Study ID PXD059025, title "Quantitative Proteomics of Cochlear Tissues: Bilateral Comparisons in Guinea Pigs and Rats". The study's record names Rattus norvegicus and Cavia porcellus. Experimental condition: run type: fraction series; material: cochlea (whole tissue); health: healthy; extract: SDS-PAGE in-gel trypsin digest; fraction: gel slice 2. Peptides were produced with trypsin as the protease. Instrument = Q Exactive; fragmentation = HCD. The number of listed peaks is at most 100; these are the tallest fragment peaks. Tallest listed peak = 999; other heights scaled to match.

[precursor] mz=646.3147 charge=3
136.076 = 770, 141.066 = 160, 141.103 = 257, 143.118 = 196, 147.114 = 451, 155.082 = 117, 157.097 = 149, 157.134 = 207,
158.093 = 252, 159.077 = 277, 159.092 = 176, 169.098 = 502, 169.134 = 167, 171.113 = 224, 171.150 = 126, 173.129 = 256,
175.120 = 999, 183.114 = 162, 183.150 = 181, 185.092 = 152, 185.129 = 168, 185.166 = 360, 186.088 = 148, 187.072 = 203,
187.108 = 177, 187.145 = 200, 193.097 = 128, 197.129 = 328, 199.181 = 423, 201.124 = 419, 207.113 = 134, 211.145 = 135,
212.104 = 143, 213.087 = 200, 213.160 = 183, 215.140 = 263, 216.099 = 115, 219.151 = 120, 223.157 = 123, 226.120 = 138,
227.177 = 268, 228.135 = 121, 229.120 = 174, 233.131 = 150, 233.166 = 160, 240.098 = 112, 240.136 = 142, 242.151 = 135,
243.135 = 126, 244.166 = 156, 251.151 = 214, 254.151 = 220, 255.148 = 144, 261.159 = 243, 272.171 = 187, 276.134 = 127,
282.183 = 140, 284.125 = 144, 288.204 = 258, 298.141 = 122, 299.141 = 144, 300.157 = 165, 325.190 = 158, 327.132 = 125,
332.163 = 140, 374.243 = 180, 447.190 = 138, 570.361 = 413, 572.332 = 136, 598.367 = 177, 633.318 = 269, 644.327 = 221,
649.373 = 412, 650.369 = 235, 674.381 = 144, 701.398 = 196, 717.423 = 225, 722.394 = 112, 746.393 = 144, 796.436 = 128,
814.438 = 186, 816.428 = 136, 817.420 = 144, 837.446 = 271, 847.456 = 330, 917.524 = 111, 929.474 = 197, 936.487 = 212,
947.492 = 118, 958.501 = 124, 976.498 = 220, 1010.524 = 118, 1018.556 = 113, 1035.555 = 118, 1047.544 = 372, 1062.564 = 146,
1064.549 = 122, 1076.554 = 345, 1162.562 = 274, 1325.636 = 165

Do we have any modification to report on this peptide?
No.

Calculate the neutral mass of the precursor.
In daltons, 1935.922, from (m/z − 1.00728) × 3.

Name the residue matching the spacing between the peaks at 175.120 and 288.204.
The residue matching the gap of 113.084 is leucine or isoleucine (L/I), residue mass 113.084.

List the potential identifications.
GTVGEPAYDAEFQHFLR (0.99)

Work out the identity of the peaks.
immonium Y (136.076), b2-H2O (141.066), y1-NH3 (158.093), b2 (159.077), y1 (175.120), b3-H2O (240.136), internal-GEP (284.125), y2 (288.204), internal-EPA (298.141), internal-PAY (332.163), internal-PAYD (447.190), y4 (572.332), y6 (847.456), y7-H2O (958.501), y7 (976.498), y8 (1047.544), y9 (1162.562), y10 (1325.636)

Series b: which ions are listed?
b2.

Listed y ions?
y1, y2, y4, y6, y7, y8, y9 and y10.

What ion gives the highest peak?
Peak at m/z 175.120, assigned y1: the last residue (R), charge 1+.

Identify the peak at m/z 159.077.
m/z: 159.077 | Ion: b2 | Description: the first 2 residues (GT), charge 1+